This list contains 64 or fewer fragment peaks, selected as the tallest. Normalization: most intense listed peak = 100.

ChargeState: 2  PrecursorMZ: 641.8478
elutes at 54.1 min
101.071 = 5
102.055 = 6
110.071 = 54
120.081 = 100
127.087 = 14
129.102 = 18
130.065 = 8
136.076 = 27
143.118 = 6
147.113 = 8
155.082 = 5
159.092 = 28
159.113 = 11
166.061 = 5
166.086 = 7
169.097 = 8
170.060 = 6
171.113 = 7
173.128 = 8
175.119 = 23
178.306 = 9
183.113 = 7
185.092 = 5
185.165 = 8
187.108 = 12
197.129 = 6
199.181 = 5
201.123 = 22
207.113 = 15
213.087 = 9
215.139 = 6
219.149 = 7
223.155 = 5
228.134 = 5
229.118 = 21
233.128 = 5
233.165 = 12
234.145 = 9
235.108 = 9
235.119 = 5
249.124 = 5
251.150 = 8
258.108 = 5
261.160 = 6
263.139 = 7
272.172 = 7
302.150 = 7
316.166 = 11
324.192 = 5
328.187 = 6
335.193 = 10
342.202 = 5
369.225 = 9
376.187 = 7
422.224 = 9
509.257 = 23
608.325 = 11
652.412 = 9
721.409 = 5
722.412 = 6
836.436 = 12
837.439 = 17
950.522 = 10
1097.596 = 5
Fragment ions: immonium F at 120.081, y5 at 509.257, y1-18 at 129.102, b2 at 187.108, y8 at 836.436, b3-18 at 316.166, a2 at 159.113, y6 at 608.325, y3 at 335.193, y4 at 422.224, y2 at 234.145, y1 at 147.113, b2-18 at 169.097, FLD internal at 376.187, DLV internal at 328.187, LDL internal at 342.202, y7 at 721.409
Best hit: VSFLDLVSSTSK
Confidence in the match: 99%
PTMs: none | Elemental formula: C57H95N13O20 | Theoretical neutral mass: 1281.6816 Da | Error: -0.5 ppm | Intensity explained: 36% | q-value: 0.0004 | Observed mass: 1281.681 Da

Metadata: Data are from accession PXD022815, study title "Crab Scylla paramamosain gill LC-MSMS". The sample derives from Scylla paramamosain. The proteins had been digested by trypsin. Acquisition: HCD on Orbitrap Fusion Lumos.